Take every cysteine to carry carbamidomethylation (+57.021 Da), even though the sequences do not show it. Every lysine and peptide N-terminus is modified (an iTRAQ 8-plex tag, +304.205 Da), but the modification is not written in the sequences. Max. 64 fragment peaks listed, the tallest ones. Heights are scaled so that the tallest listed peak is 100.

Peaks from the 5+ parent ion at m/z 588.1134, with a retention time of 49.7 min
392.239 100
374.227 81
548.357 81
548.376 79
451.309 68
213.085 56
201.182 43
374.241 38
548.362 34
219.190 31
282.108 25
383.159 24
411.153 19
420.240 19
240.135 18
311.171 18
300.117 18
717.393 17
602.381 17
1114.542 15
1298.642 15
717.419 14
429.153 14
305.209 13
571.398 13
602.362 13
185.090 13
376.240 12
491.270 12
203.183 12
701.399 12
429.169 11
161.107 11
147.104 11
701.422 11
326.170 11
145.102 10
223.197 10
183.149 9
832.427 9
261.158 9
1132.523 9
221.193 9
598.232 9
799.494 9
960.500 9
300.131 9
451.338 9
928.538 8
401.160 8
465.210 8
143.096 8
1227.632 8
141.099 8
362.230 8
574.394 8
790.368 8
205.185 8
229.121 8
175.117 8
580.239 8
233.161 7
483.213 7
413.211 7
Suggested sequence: SPIDN[Ammonia-loss]GADGIAFFIAAPDSEIPK (prob. 35%)
Measured neutral mass: 2935.531 Da
Explained peaks:
392.239 100 (b1)
374.227 81 (none)
548.357 81 (none)
548.376 79 (y2)
451.309 68 (none)
213.085 56 (none)
201.182 43 (none)
374.241 38 (none)
548.362 34 (none)
219.190 31 (none)
282.108 25 (none)
383.159 24 (int IDN[Ammonia-loss]G)
411.153 19 (none)
420.240 19 (none)
240.135 18 (int AAP)
311.171 18 (none)
300.117 18 (none)
717.393 17 (none)
602.381 17 (b3)
1114.542 15 (b9)
1298.642 15 (b11)
717.419 14 (b4)
429.153 14 (none)
305.209 13 (none)
571.398 13 (none)
602.362 13 (none)
185.090 13 (none)
376.240 12 (none)
491.270 12 (none)
203.183 12 (none)
701.399 12 (none)
429.169 11 (int PDSE)
161.107 11 (none)
147.104 11 (none)
701.422 11 (none)
326.170 11 (none)
145.102 10 (none)
223.197 10 (none)
183.149 9 (none)
832.427 9 (none)
261.158 9 (none)
1132.523 9 (none)
221.193 9 (none)
598.232 9 (none)
799.494 9 (none)
960.500 9 (none)
300.131 9 (none)
451.338 9 (none)
928.538 8 (none)
401.160 8 (none)
465.210 8 (none)
143.096 8 (none)
1227.632 8 (b10)
141.099 8 (none)
362.230 8 (none)
574.394 8 (a3)
790.368 8 (none)
205.185 8 (none)
229.121 8 (none)
175.117 8 (none)
580.239 8 (none)
233.161 7 (none)
483.213 7 (none)
413.211 7 (none)

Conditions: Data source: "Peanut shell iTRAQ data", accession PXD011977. Organism of origin: Arachis hypogaea. Enzymatic digestion was performed using trypsin. Tandem mass spectra were obtained on TripleTOF 5600.